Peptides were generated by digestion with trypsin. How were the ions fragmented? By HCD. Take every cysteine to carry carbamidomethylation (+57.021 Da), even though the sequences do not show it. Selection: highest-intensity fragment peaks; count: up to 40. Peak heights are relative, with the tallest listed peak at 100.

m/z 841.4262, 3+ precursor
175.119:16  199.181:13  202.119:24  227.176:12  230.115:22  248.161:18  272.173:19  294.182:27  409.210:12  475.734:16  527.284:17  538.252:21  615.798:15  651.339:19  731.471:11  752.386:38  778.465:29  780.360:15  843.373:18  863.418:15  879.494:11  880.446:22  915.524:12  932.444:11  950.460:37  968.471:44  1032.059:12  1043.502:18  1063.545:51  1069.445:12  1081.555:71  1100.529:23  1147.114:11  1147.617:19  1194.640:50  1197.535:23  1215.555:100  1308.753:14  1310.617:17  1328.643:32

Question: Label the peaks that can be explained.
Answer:
1215.555 y10
1081.555 b10
1063.545 b10-H2O
1194.640 b11
968.471 b9
752.386 y6
950.460 b9-H2O
1328.643 y11
294.182 y2
202.119 int QT-CO
1100.529 y9
880.446 y7
230.115 int QT
538.252 y4
651.339 y5
1043.502 y8
475.734 b9-H2O^2+
863.418 y7-NH3
199.181 int LL-CO
409.210 y3
227.176 int LL

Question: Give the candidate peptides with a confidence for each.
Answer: IGLEEHTSTLLLN(deam)GYQTLEDFK [0.98]

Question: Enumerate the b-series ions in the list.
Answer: b9, b10 and b11.